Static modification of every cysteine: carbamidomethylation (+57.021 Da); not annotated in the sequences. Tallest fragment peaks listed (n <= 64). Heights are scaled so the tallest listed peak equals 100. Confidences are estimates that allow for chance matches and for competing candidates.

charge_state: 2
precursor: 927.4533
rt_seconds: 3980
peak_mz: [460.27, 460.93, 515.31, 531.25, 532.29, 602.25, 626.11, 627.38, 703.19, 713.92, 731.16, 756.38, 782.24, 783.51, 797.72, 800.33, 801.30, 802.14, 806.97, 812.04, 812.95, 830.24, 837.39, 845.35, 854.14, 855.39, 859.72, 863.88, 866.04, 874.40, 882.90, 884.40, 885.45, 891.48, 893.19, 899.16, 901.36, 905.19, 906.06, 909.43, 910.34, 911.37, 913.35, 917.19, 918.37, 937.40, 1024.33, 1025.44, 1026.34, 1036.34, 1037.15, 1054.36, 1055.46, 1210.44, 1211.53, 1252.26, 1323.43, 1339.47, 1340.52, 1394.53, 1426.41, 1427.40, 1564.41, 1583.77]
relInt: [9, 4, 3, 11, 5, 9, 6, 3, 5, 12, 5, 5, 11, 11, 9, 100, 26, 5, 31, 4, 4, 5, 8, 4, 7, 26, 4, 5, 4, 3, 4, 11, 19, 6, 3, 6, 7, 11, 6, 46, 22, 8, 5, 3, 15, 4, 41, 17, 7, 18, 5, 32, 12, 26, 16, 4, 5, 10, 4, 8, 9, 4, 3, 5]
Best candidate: AGIWSEWSHPTAASTPR
Confidence: 99%
Mods: none; Elemental formula: C83H120N24O25; Theoretical neutral mass: 1852.8856 Da; Precursor mass error: +3.5 ppm; Explained intensity: 63%; Bond coverage: 11 of 16; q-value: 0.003; Protein match: Cytokine receptor-like factor 1 (Crlf1, Q9JM58); Position in protein: 327-343; Species: Mus musculus; Neutral mass: 1852.892 Da; Order not fixed by the main ion series: A1-I3, S14-R17
Peaks accounted for: 460.27 -> y4, 531.25 -> y5, 602.25 -> y6, 703.19 -> y7, 800.33 -> y8, 937.40 -> y9, 1024.33 -> y10, 1210.44 -> y11, 1339.47 -> y12, 1426.41 -> y13, 713.92 -> y13++, 806.97 -> y14++, 515.31 -> b5, 830.24 -> b7, 917.19 -> b8, 1054.36 -> b9, 1323.43 -> b12, 1394.53 -> b13, 782.24 -> y8-H2O, 626.11 -> b6-H2O, 899.16 -> b8-H2O, 1036.34 -> b9-H2O, 918.37 -> prec-H2O++, 532.29 -> y5 iso1, 801.30 -> y8 iso1, 1025.44 -> y10 iso1, 1037.15 -> b9-H2O iso1, 1055.46 -> b9 iso1, 1211.53 -> y11 iso1, 1340.52 -> y12 iso1, 1427.40 -> y13 iso1

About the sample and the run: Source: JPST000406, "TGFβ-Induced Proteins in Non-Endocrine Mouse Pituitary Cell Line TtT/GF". The sample originates from Mus musculus. Conditions of this sample: strain: TtT/GF; material: cultured cells; silac mix: vehicle (light) and SB431542 TGFβ receptor I inhibitor (heavy); fraction: fraction 16. The peptides come from proteins digested with trypsin. Acquired on LTQ Orbitrap. Expect fragment mass errors of up to 0.5 m/z.